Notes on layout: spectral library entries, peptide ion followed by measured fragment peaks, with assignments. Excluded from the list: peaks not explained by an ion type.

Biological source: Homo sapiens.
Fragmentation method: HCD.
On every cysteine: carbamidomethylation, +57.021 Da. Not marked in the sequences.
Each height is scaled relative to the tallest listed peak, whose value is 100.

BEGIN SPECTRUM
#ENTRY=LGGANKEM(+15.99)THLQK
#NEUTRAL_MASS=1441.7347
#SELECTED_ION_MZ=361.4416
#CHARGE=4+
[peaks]
pic 101.071 / 51 (immonium Q)
pic 110.072 / 38 (immonium H)
pic 129.102 / 100 (y1-H2O+)
pic 130.086 / 40 (y1-NH3+)
pic 143.118 / 34 (a2+)
pic 147.113 / 69 (y1+)
pic 171.113 / 23 (b2+)
pic 424.884 / 52 (y11+++)
pic 442.715 / 21 (y7-H2O++)
pic 443.891 / 89 (y12+++)
pic 564.277 / 15 (y9-NH3++)
pic 572.794 / 21 (y9++)
pic 573.291 / 28 (y9++ M+1)
END SPECTRUM
Chance of being right: 0.99